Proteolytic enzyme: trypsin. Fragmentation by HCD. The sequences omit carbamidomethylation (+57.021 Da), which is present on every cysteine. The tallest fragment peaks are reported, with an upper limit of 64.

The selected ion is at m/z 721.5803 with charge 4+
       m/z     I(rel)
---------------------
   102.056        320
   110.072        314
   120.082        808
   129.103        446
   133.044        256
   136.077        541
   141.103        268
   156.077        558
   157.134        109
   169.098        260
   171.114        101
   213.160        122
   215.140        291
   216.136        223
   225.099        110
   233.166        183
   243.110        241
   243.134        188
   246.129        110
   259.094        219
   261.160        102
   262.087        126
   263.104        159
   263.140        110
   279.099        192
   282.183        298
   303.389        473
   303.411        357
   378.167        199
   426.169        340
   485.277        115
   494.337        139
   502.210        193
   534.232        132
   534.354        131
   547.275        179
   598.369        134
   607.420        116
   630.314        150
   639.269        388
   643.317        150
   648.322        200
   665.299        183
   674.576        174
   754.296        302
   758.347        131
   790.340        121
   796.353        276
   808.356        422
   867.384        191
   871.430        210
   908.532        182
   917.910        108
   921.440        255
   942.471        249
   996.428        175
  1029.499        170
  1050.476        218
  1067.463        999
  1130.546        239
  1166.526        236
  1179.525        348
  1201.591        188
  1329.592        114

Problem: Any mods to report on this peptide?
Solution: No reportable modification.

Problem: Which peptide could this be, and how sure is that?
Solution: SKTTETCIEELFDYVAELDHCVSH - high

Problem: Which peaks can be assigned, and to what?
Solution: 156.08 = y1; 243.11 = y2; 502.21 = y4; 639.27 = y5; 754.30 = y6; 867.38 = y7; 996.43 = y8; 1067.46 = y9; 534.23 = y9++; 1166.53 = y10; 1329.59 = y11; 665.30 = y11++; 796.35 = y13++; 216.14 = b2; 547.28 = b5; 648.32 = b6; 808.36 = b7; 921.44 = b8; 1050.48 = b9; 1179.53 = b10; 225.10 = y2-H2O; 630.31 = b6-H2O; 790.34 = b7-H2O; 171.11 = VA internal; 215.14 = IE-CO internal; 233.17 = LF-CO internal; 243.13 = IE internal; 259.09 = EE internal; 261.16 = LF internal; 262.09 = TC internal; 263.10 = FD internal; 263.14 = YV internal; 279.10 = DY internal; 378.17 = DYV internal; 426.17 = FDY internal; 102.06 = immonium E; 110.07 = immonium H; 120.08 = immonium F; 133.04 = immonium C(cam); 136.08 = immonium Y

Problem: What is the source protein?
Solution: RH21839p (CG41623-RA, D2NUK7), residues 75 to 98; the same sequence is also encoded elsewhere (other genes: 1).